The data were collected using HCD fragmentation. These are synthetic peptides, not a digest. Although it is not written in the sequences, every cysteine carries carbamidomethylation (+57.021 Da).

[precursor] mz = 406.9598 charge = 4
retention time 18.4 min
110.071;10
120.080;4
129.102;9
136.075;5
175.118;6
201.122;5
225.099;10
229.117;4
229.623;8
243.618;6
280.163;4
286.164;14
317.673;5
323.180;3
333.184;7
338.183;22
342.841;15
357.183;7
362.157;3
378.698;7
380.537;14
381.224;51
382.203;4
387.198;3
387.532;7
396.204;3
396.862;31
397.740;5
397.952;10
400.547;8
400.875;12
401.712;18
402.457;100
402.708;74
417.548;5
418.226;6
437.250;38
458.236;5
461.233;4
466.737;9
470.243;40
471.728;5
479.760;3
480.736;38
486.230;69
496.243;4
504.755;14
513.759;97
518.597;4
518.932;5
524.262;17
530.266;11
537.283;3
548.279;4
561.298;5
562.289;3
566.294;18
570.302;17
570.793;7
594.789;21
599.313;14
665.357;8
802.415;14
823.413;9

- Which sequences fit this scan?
  AREELSHHVEVYR (secure)

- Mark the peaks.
  110.071 -> immonium H; 136.075 -> immonium Y; 175.118 -> y1; 201.122 -> internal LS; 225.099 -> internal SH; 229.117 -> internal VE; 243.618 -> b4++; 333.184 -> y5++; 338.183 -> y2; 342.841 -> y8+++; 357.183 -> b3; 362.157 -> internal SHH; 380.537 -> y9+++; 396.862 -> b10+++; 401.712 -> y6++; 402.457 -> precursor-H2O++++; 402.708 -> precursor-H2O++++ iso1; 437.250 -> y3; 458.236 -> a4; 461.233 -> y7-H2O++; 470.243 -> y7++; 471.728 -> b8-H2O++; 480.736 -> b8++; 486.230 -> b4; 504.755 -> y8-H2O++; 513.759 -> y8++; 518.597 -> y12+++; 518.932 -> y12+++ iso1; 530.266 -> b9++; 548.279 -> y4-H2O; 561.298 -> y9-H2O++; 566.294 -> y4; 570.302 -> y9++; 594.789 -> b10++; 599.313 -> b5; 665.357 -> y5; 802.415 -> y6

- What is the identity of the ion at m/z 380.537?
  mz=380.537; ion=y9+++; description=the last 9 residues (LSHHVEVYR), charge 3+

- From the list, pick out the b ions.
  b3, b4, b5, b8, b9 and b10.